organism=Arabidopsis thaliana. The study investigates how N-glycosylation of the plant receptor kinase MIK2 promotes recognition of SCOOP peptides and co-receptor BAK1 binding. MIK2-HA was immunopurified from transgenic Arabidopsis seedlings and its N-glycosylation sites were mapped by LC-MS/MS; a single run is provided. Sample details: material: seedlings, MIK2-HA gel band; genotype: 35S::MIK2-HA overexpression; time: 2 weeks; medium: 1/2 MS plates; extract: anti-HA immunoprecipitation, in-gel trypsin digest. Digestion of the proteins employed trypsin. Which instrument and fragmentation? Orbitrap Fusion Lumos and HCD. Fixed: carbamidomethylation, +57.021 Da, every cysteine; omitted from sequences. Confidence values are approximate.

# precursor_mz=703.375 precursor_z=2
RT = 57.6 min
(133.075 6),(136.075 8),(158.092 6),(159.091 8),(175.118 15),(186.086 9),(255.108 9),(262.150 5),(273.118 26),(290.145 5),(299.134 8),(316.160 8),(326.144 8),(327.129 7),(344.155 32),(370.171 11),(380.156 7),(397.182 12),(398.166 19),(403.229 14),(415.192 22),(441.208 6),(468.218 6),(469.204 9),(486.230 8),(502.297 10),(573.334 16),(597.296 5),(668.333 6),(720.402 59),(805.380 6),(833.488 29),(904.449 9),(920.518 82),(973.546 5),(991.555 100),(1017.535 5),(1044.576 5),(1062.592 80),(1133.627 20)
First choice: ASNAAASIFAVIDR
Estimated probability: 99%
Monoisotopic mass: 1404.7361 Da; Backbone bonds with an ion: 11 of 13; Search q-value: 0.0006; Measured neutral mass: 1404.735 Da
Labelled peaks: 175.118: y1, 290.145: y2, 403.229: y3, 502.297: y4, 573.334: y5, 720.402: y6, 833.488: y7, 920.518: y8, 991.555: y9, 1062.592: y10, 1133.627: y11, 273.118: b3, 344.155: b4, 415.192: b5, 486.230: b6, 904.449: b10, 158.092: y1-NH3, 973.546: y9-H2O, 1044.576: y10-H2O, 255.108: b3-H2O, 326.144: b4-H2O, 327.129: b4-NH3, 397.182: b5-H2O, 398.166: b5-NH3, 468.218: b6-H2O, 469.204: b6-NH3, 668.333: b8-H2O, 316.160: a4, 186.086: int(NA)